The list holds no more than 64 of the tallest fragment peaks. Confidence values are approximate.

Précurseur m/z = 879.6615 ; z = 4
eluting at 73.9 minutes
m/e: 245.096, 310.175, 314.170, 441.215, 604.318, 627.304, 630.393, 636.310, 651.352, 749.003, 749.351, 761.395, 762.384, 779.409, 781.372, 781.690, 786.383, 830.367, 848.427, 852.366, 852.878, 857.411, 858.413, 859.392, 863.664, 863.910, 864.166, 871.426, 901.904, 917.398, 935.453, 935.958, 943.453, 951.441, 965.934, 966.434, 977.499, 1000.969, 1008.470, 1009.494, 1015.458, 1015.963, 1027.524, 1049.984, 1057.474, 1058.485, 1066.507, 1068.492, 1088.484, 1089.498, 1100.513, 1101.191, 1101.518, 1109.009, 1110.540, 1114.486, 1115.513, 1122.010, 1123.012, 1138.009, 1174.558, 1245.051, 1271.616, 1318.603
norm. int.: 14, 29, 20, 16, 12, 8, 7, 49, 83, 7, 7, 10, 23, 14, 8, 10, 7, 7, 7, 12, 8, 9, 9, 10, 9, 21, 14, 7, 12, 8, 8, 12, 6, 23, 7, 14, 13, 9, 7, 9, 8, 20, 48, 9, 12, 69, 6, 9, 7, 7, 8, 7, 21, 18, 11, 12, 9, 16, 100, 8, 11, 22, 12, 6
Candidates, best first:
1. DVVVDLVCYRRNGHNEMDEPM[+15.9949]FTQPLMYK - 0.90
Formula: C152H235N41O47S4; Calculated monoisotopic mass: 3514.6142 Da; Explained intensity: 61%; Cleavages seen: 11 of 28; Organism: Mus musculus; Neutral mass: 3514.617 Da; Order taken from the database: D1-V3, V4-E16, F22-T23, P25-L26, Y28-K29
Annotated peaks: {"b19(2+)": 1123.012, "y5": 651.352, "b18(2+)": 1058.485, "y10(2+)": 636.310, "y8": 1027.524, "y2": 310.175, "y6-NH3": 762.384, "b21(2+)": 1245.051, "p-CH4SO(4+)+i": 863.910, "b3": 314.170, "y3": 441.215, "int(PM[+15.9949])": 245.096, "p-CH4SO(4+)+2i": 864.166, "y6": 779.409, "b19-NH3(2+)": 1114.486, "y10": 1271.616, "b16(2+)+i": 935.958, "y9": 1174.558, "b17(2+)": 1000.969, "p-CH4SO(4+)": 863.664, "b18-NH3(2+)": 1049.984, "y10-H2O(2+)": 627.304, "b16(2+)": 935.453, "b19(3+)": 749.003, "b21(3+)": 830.367}

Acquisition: The sample is from Mus musculus. Sample conditions: strain: NRAS-mutated mouse melanoma cells; material: cultured melanoma cells; medium: HAM F-12 with 10% fetal bovine serum; extract: anti-ARAF immunoprecipitation, on-bead tryptic digest. The proteins were cleaved with trypsin. How were the spectra acquired? On Q Exactive HF-X, using HCD.